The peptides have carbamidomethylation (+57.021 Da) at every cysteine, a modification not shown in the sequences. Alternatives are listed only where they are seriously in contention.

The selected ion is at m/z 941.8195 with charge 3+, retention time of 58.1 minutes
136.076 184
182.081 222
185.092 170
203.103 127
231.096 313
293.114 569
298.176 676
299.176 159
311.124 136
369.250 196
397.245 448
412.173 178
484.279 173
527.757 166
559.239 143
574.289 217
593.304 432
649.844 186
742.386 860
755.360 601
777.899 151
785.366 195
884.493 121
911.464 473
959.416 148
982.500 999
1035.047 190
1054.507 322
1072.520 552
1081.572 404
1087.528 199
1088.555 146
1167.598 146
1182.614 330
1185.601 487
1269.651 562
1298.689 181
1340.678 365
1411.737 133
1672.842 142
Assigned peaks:
* 136.076 = imm Y
* 182.081 = y1
* 185.092 = b2
* 203.103 = int. TE-28
* 231.096 = int. TE
* 293.114 = y2-18
* 298.176 = b3
* 311.124 = y2
* 369.250 = a4
* 397.245 = b4
* 412.173 = y3
* 484.279 = b5
* 559.239 = y4
* 574.289 = int. PVFTE
* 755.360 = y6
* 785.366 = b8
* 911.464 = y7
* 982.500 = y8
* 1035.047 = b21^2
* 1054.507 = b11-18
* 1072.520 = b11
* 1081.572 = y9
* 1167.598 = b12-18
* 1182.614 = y10
* 1185.601 = b12
* 1269.651 = y11
* 1298.689 = b13
* 1340.678 = y12
* 1411.737 = y13
Peptide matches:
* SPLVSGDESSLLLNAASTVARPVFTEY - very high
Elemental formula: C125H199N31O43
Calculated mass: 2822.4338 Da
Explained intensity: 78%
Bonds covered: 20 of 26
Organism: Homo sapiens
Measured neutral mass: 2822.437 Da
Order not fixed by the main ion series: S1-P2, G6-E8, S9-L11, P22-V23

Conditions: Sample from Homo sapiens. These are HCD spectra.